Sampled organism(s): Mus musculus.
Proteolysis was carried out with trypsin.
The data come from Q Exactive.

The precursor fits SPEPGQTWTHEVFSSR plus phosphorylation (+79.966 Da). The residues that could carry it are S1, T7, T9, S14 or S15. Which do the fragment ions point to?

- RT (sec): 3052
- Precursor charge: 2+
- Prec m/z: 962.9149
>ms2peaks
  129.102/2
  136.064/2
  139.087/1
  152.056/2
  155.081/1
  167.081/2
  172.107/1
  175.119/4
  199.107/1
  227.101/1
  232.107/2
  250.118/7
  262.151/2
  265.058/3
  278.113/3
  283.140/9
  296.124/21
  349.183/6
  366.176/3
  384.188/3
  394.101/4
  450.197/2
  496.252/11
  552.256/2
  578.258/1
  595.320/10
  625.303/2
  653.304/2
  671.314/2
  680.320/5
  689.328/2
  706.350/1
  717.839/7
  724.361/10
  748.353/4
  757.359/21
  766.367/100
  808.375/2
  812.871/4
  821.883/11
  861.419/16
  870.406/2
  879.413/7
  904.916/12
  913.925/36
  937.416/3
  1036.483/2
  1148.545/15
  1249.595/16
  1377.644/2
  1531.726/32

Site: S1. Peptide: S(+79.97)PEPGQTWTHEVFSSR. The signal assigned to y(13)^2 at 766.367, y(10) at 1249.595 and y(13) at 1531.726 is compatible with S1 and not with T7. Evidence: y(13)^2 at 766.367, y(10) at 1249.595 and y(13) at 1531.726. Fits S1. Does not fit T9. There is a fit between y(13)^2 at 766.367, y(7) at 861.419 and y(13) at 1531.726 and S1, and none between y(13)^2 at 766.367, y(7) at 861.419 and y(13) at 1531.726 and S14.

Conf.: 0.99
Peak annotations: 155.081 = internal PG; 167.081 = b(2)-H3PO4; 175.119 = y(1); 199.107 = internal PE-CO; 227.101 = internal PE; 262.151 = y(2); 265.058 = b(2); 283.140 = internal PGQ; 296.124 = b(3)-H3PO4; 349.183 = y(3); 366.176 = internal HEV; 384.188 = internal PGQT; 394.101 = b(3); 450.197 = b(5)-H3PO4; 496.252 = y(4); 578.258 = b(6)-H3PO4; 595.320 = y(5); 625.303 = y(10)^2; 671.314 = internal PGQTWT; 680.320 = y(11)-H2O^2; 689.328 = y(11)^2; 706.350 = y(6)-H2O; 717.839 = y(12)^2; 724.361 = y(6); 757.359 = y(13)-H2O^2; 766.367 = y(13)^2; 821.883 = y(14)-H2O^2; 861.419 = y(7); 870.406 = y(15)-H2O^2; 879.413 = y(15)^2; 913.925 = precursor-H3PO4^2; 1148.545 = y(9); 1249.595 = y(10); 1377.644 = y(11); 1531.726 = y(13)